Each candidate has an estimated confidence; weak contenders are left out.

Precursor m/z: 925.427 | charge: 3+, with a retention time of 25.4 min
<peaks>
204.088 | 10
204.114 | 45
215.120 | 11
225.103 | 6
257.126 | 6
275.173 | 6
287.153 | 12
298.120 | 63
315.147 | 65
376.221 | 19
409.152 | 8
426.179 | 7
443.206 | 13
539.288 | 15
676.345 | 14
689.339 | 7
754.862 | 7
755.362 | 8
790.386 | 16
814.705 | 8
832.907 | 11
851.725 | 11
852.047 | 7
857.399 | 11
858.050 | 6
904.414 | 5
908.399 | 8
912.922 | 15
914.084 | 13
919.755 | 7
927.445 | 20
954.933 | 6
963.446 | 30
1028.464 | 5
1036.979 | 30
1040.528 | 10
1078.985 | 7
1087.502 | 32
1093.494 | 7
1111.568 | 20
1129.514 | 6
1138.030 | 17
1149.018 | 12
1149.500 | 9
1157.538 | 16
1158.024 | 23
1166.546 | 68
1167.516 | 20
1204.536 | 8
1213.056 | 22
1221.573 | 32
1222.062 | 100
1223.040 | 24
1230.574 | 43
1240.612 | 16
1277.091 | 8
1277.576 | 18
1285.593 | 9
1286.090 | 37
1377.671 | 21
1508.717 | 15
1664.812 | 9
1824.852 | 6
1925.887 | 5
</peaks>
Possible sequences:
1. WQQGTTFTC[Carbamidomethyl]GVMHEALHNHYTQK | 99%
Backbone bonds with an ion: 19 of 22
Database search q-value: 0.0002
From protein: Immunoglobulin gamma 1 heavy chain constant region (IGHC1, Q95M34)
Position in protein: 307-329
Taxon: Equus caballus
Explained peaks: QQ internal = 257.126, y2 = 275.173, a2 = 287.153, b2-NH3 = 298.120, b2 = 315.147, y3 = 376.221, b3-NH3 = 426.179, b3 = 443.206, y4 = 539.288, y5 = 676.345, y11++ = 689.339, y12++ = 754.862, y12++ 13C = 755.362, y6 = 790.386, y14++ = 832.907, y15-NH3++ = 904.414, y15++ = 912.922, parent-NH3+++ = 919.755, y7 = 927.445, y16-NH3++ = 954.933, y16++ = 963.446, y17-NH3++ = 1028.464, y17++ = 1036.979, y8 = 1040.528, y18-NH3++ = 1078.985, y18++ = 1087.502, y9 = 1111.568, y19-NH3++ = 1129.514, y19++ = 1138.030, y20-H2O++ = 1157.538, y20-NH3++ = 1158.024, y20++ = 1166.546, y21-H2O++ = 1221.573, y21-NH3++ = 1222.062, y21++ = 1230.574, y10 = 1240.612, y22-H2O++ = 1285.593, y22-NH3++ = 1286.090, y11 = 1377.671, y12 = 1508.717, y14 = 1664.812, y15 = 1824.852, y16 = 1925.887

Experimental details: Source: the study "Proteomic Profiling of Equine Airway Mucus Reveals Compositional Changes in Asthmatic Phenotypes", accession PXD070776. Sample origin: Equus caballus. The sample: material: airway mucus from bronchoalveolar lavage fluid; extract: Alcian Blue precipitated mucus pellet, FASP tryptic digest. Cleaved with trypsin. These are HCD spectra acquired on Q Exactive HF.